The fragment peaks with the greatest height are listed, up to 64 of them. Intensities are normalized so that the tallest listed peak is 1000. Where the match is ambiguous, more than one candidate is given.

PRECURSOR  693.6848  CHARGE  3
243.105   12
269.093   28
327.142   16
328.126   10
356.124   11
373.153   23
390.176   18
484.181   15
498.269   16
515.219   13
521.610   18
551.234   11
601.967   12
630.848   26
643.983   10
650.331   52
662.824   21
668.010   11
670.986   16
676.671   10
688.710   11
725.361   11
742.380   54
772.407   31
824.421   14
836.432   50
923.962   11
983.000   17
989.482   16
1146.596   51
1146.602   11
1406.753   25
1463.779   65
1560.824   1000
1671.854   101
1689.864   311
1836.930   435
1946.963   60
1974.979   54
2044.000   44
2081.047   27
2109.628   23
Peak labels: {"1560.824": "y13", "1836.930": "y15", "1689.864": "y14", "1671.854": "y14-H2O", "1463.779": "y12", "1946.963": "y16-H2O", "742.380": "y6", "836.432": "y14-H2O^2", "772.407": "y13-NH3^2", "1406.753": "y11", "373.153": "b3-NH3", "390.176": "b3", "983.000": "y16^2", "515.219": "y4-NH3", "243.105": "b2", "725.361": "y6-NH3", "1146.602": "y9"}
Top candidate: NQFEPGFITFRPINNER
Estimated probability: 0.99
Other candidates: none
Elemental formula: C94H139N27O27
Monoisotopic mass: 2078.0334 Da
Bonds covered: 8 of 16

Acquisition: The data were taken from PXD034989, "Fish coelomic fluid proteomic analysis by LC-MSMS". Enzymatic digestion was performed using trypsin. MS used: timsTOF Pro.